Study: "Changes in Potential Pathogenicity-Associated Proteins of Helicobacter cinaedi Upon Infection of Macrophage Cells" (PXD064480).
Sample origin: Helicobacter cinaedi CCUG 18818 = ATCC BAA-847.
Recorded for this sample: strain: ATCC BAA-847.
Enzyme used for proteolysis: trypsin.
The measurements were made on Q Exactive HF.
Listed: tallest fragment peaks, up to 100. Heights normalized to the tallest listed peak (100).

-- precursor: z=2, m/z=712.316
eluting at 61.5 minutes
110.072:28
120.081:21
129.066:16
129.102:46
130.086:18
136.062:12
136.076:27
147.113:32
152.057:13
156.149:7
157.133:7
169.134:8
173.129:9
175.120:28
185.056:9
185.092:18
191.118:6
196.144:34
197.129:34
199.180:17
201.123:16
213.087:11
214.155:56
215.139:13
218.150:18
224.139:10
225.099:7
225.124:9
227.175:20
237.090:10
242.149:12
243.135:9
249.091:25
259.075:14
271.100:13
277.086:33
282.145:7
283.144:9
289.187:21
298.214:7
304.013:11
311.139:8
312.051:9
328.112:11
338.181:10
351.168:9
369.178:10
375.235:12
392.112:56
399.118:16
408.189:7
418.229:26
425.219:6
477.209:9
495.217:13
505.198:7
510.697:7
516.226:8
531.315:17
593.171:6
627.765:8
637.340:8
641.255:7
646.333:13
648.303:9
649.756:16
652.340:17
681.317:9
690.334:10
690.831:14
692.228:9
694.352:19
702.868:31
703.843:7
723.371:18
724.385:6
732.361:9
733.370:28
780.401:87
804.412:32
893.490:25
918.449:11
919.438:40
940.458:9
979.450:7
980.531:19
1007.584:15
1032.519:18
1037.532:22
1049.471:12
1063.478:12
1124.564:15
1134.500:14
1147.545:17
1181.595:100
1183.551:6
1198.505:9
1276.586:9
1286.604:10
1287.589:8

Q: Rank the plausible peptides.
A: M(+15.99)EDLN(+0.98)ASDIEAAK (very high, 99%)

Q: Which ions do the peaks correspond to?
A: 129.102 is y1-H2O, 130.086 is y1-NH3, 147.113 is y1, 201.123 is y2-NH3, 213.087 is b2-CH4SO, 218.150 is y2, 249.091 is a2, 259.075 is b2-H2O, 277.086 is b2, 289.187 is y3, 328.112 is b3-CH4SO, 392.112 is b3, 418.229 is y4, 505.198 is b4, 531.315 is y5, 646.333 is y6, 733.370 is y7, 804.412 is y8, 919.438 is y9, 1032.519 is y10, 1147.545 is y11, 1276.586 is y12

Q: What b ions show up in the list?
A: b2, b3 and b4.

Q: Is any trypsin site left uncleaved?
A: No site was missed.

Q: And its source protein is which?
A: Large ribosomal subunit protein uL11 (rplK, A0AAI8QGS6), residues 113 to 125.